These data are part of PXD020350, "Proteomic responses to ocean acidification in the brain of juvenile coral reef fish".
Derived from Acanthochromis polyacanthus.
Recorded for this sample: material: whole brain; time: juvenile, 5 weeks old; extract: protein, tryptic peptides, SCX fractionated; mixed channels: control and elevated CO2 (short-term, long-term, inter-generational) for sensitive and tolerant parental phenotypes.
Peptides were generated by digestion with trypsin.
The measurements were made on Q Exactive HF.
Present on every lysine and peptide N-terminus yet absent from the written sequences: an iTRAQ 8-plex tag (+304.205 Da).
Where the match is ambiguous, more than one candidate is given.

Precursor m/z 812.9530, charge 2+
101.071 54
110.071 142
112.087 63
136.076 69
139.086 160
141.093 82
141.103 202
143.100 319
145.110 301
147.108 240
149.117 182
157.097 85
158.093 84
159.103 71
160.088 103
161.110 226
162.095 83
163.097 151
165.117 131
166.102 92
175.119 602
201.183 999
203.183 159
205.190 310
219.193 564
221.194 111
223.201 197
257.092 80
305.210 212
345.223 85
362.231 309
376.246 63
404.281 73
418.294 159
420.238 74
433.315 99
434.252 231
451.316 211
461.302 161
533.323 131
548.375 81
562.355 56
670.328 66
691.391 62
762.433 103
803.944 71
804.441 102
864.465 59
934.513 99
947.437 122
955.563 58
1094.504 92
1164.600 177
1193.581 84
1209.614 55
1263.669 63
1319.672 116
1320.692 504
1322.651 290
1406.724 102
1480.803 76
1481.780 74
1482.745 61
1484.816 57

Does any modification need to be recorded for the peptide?
Nope.

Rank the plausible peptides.
GVTEAIQNFSVR 99%

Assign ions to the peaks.
y1 at 175.119; y8 at 934.513; y10 at 1164.600; y11 at 1263.669; b1 at 362.231; b2 at 461.302; b3 at 562.355; b4 at 691.391; b5 at 762.433; y1-17 at 158.093; a2 at 433.315; p-18^2+ at 803.944; p-17^2+ at 804.441; immonium Q at 101.071; immonium R-17 at 112.087